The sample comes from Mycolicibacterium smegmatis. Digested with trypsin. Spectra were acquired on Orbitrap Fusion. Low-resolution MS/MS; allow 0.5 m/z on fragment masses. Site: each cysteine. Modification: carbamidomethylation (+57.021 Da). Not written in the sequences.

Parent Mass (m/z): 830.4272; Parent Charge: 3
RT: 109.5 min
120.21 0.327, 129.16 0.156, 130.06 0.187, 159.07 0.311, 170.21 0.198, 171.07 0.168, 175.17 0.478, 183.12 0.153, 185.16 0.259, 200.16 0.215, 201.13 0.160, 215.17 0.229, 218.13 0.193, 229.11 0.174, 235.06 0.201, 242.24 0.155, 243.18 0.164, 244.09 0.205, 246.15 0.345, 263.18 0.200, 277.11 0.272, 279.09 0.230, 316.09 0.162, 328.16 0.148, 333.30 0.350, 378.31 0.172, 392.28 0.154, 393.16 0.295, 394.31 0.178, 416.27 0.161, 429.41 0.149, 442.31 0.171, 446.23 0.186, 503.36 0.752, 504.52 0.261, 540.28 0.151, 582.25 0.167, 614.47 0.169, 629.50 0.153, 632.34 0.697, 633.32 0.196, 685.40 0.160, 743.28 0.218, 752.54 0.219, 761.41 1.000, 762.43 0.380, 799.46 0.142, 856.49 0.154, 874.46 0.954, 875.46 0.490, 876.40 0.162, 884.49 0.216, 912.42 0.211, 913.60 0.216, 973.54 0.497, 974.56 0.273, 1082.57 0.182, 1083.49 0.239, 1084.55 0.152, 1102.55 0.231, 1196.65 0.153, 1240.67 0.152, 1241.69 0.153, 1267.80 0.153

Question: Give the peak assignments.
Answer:
175.17  y1
246.15  y2
333.30  y3
446.23  y4
503.36  y5
632.34  y6
761.41  y7
874.46  y8
973.54  y9
1102.55  y10
884.49  b8
1240.67  b12
229.11  y2-NH3
685.40  b13-H2O 2+
799.46  b15-H2O 2+
416.27  a4
120.21  imm. F
159.07  imm. W
504.52  y5 iso1
633.32  y6 iso1
762.43  y7 iso1
875.46  y8 iso1
974.56  y9 iso1

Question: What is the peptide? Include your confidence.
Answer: WTGVLAQQLGADFEVIEEGLSAR
P(correct): 99%
Close rivals: -

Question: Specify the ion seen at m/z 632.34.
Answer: The annotation at m/z 632.34 is y6, which stands for the last 6 residues (EGLSAR), charge 1+.